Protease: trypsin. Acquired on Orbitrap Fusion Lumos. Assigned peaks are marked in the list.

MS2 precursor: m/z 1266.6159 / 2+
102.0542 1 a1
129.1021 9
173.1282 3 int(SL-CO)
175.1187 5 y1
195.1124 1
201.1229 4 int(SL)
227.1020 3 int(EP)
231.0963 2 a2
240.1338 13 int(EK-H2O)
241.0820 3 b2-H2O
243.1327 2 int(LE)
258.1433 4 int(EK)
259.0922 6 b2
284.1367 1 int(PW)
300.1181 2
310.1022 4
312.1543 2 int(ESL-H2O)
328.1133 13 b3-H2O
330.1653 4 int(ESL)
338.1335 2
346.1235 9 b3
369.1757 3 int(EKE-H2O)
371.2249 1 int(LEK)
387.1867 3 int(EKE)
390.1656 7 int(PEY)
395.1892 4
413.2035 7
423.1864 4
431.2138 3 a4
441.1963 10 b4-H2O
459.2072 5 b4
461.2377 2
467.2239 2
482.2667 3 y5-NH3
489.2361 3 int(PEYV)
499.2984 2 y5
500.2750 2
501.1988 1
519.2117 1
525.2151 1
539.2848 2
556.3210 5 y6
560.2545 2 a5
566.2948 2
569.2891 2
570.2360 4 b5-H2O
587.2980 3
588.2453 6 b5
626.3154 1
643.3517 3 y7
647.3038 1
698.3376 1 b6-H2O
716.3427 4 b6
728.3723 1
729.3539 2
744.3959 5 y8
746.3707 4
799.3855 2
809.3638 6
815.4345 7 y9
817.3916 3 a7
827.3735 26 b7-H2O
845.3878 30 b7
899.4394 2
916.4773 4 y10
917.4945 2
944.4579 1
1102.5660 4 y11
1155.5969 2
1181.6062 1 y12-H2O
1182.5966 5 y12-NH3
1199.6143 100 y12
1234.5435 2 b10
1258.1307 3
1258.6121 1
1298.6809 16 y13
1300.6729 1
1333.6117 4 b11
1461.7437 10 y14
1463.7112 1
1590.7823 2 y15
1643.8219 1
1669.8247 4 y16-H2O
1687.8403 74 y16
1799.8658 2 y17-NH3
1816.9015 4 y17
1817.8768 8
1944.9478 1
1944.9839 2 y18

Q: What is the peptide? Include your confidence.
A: EESLEKEPEYVPWTATSGPGGIR
Match probability: 0.99